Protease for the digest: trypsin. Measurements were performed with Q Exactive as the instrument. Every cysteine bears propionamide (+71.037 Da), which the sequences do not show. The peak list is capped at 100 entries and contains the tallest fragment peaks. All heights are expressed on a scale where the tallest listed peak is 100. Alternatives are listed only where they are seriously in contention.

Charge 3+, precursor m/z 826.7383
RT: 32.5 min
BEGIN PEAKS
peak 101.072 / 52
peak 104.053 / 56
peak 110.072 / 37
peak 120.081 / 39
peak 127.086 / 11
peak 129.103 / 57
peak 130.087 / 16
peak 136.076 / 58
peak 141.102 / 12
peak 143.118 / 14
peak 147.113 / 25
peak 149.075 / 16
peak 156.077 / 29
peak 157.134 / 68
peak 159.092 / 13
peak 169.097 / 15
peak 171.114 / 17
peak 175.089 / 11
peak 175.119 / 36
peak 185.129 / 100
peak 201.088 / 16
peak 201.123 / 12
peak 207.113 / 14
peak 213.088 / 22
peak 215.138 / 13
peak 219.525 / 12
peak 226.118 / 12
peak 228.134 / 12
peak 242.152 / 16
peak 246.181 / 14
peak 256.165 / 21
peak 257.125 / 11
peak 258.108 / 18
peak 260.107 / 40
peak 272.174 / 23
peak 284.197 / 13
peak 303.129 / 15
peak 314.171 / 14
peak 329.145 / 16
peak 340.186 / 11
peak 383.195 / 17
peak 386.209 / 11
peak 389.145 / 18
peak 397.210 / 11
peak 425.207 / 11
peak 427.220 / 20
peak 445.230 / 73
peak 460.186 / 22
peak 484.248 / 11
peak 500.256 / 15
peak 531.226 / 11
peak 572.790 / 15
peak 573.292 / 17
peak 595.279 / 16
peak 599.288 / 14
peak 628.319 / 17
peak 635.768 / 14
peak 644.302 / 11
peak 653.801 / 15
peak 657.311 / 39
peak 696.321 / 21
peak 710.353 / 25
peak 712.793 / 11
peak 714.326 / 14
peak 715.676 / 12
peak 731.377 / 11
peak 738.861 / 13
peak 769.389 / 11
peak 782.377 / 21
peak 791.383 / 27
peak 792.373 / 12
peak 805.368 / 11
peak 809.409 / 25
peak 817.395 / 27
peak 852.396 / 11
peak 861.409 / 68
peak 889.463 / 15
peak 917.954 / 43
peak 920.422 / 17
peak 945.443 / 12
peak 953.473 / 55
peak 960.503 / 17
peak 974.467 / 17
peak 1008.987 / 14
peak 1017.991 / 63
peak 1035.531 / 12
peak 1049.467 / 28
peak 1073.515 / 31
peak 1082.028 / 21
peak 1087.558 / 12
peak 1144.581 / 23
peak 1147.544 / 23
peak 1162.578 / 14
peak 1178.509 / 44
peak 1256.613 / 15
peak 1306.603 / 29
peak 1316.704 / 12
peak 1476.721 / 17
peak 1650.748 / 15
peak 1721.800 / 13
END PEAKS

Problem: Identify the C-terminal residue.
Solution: It is arginine (R).

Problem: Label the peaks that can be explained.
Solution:
101.072	Imm-Q
104.053	Imm-M
136.076	Imm-Y
143.118	GL-CO internal
157.134	a2
171.114	GL internal
175.119	y1
185.129	b2
201.088	EA internal
256.165	AIA internal
258.108	QE internal
260.107	MQ internal
272.174	y2
303.129	ASSG internal
314.171	EAI internal
329.145	QEA internal
386.209	y3
460.186	AMQE internal
500.256	y4
628.319	y5
644.302	b6
653.801	y10++
710.353	y11++
738.861	y12++
782.377	y13++
791.383	y6
852.396	y15-H2O++
861.409	y15++
917.954	y16++
920.422	y7
953.473	y17++
1008.987	y18-H2O++
1017.991	y18++
1049.467	y8
1073.515	y19-NH3++
1082.028	y19++
1147.544	y20++
1178.509	y9
1306.603	y10
1476.721	y12
1650.748	y14
1721.800	y15

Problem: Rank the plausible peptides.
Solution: LAMQEAIASSGLKEEEYQNNPR (0.99)

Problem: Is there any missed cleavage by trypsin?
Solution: 1 (after K13).